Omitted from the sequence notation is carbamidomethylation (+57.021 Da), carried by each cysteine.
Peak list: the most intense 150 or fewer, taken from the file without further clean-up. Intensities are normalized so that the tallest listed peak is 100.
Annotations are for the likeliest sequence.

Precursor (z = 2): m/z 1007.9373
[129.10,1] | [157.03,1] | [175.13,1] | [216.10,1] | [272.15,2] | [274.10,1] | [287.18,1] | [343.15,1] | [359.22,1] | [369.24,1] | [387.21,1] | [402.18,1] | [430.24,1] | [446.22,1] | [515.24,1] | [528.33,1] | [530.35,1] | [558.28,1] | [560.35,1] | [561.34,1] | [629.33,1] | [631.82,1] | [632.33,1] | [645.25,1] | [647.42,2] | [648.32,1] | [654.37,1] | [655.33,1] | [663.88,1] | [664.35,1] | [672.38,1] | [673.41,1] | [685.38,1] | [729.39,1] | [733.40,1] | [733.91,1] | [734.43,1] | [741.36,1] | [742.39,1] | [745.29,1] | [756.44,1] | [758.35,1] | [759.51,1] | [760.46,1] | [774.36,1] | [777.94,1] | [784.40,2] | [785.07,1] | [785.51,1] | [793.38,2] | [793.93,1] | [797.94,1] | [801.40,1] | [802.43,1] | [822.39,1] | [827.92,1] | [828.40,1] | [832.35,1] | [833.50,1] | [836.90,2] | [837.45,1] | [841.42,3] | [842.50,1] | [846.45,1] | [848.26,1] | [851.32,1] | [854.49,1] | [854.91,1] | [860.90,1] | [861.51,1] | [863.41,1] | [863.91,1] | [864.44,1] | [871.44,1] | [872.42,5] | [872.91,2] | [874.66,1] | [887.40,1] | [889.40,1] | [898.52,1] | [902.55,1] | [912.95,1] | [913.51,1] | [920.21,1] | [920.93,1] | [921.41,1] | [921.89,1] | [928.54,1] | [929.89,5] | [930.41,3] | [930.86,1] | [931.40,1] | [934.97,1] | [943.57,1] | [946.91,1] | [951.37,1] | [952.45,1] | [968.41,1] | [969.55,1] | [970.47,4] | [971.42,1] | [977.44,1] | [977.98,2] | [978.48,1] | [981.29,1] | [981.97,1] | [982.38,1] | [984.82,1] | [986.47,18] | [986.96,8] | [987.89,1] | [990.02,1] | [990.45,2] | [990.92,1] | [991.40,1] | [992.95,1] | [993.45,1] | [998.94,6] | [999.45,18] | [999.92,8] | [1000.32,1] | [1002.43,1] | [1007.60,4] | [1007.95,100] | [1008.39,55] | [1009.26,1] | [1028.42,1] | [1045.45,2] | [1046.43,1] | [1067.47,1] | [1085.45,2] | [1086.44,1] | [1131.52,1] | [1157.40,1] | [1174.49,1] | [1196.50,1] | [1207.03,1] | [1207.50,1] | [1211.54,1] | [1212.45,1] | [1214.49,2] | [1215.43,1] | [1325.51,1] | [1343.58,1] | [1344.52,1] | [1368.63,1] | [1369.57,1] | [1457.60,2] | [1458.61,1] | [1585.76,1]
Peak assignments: a1 at 129.10, b3 at 343.15, y3 at 359.22, b4 at 430.24, y4 at 446.22, y5 at 560.35, y5 M+1 at 561.34, y6 at 647.42, y6 M+1 at 648.32, b6 at 672.38, b6 M+1 at 673.41, y13^2 at 729.39, y14^2 at 793.38, b7 at 801.40, b7 M+1 at 802.43, y15^2 at 836.90, y8 at 841.42, y8 M+1 at 842.50, y17^2 at 929.89, b8 at 930.41, y9 at 970.47, y9 M+1 at 971.42, parent-H2O^2 at 998.94, parent-NH3^2 at 999.92, b9 at 1045.45, b9 M+1 at 1046.43, y10 at 1085.45, y10 M+1 at 1086.44, b10 at 1174.49, y11-H2O at 1196.50, y11 at 1214.49, y11 M+1 at 1215.43, y12 at 1343.58, y12 M+1 at 1344.52, b12 at 1368.63, b12 M+1 at 1369.57, y13 at 1457.60, y13 M+1 at 1458.61
Top candidate: (carb)-IDASKNEEDEGHSNSSPR
Match probability: 0.85
Other contenders: another sequence or form (0.15)
Error: -1.2 ppm
Matched intensity: 19%
Backbone bonds with an ion: 13 of 17
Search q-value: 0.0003
Protein: Heterogeneous nuclear ribonucleoprotein D0 (HNRNPD, Q14103)
Position in protein: 68-85
Species: Homo sapiens
Order not fixed by the main ion series: D2-A3, G11-H12, S16-R18

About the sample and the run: The analysed material came from Homo sapiens. Protein digestion was performed with trypsin. For these measurements the instrument was Orbitrap Fusion Lumos and fragmentation was done by HCD. Expect fragment mass errors of up to 0.5 m/z.